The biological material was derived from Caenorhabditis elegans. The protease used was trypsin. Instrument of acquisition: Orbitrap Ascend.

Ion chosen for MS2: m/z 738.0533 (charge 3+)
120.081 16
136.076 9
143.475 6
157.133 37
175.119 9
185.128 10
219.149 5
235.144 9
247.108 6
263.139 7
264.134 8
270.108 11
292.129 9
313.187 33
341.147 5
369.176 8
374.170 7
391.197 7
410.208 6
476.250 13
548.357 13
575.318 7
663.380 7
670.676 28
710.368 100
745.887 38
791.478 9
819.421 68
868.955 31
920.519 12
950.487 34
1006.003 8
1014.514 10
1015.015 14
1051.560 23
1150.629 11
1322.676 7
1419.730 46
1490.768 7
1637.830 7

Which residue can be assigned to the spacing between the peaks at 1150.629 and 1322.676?
Here the gap is 172.047, a match for aspartate (D) with carbamidomethylation with its residue mass of 172.048.

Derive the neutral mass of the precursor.
2211.138 Da, calculated as (m/z − 1.00728) × 3.

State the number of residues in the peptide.
Residue count: 18.

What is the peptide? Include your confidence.
AIQYVFAPD[+57.0215]VMEKDFLLR
Probability: 90%

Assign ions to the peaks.
imm(F) 120.081, imm(Y) 136.076, a_2 157.133, y_1 175.119, b_2 185.128, YV-CO internal 235.144, YV internal 263.139, QY-CO internal 264.134, PD[+57.0215] internal 270.108, QY internal 292.129, b_3 313.187, APD[+57.0215] internal 341.147, PD[+57.0215]V internal 369.176, QYV internal 391.197, YVF internal 410.208, b_4 476.250, y_4 548.357, b_5 575.318, y_5 663.380, y_11^2 710.368, y_12^2 745.887, y_6 791.478, y_13^2 819.421, y_14^2 868.955, y_7 920.519, y_15^2 950.487, y_16-NH3^2 1006.003, y_16^2 1014.514, y_16^2+i 1015.015, y_8 1051.560, y_9 1150.629, y_10 1322.676, y_11 1419.730, y_12 1490.768, y_13 1637.830

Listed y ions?
y1, y4, y5, y6, y7, y8, y9, y10, y11, y12, y13, y14, y15 and y16.

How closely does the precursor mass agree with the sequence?
Referenced to the computed m/z of 738.0539, the error is -0.8 ppm.

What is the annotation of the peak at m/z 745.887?
m/z 745.887 is labelled y_12^2, which refers to the last 12 residues (APDVMEKDFLLR), charge 2+.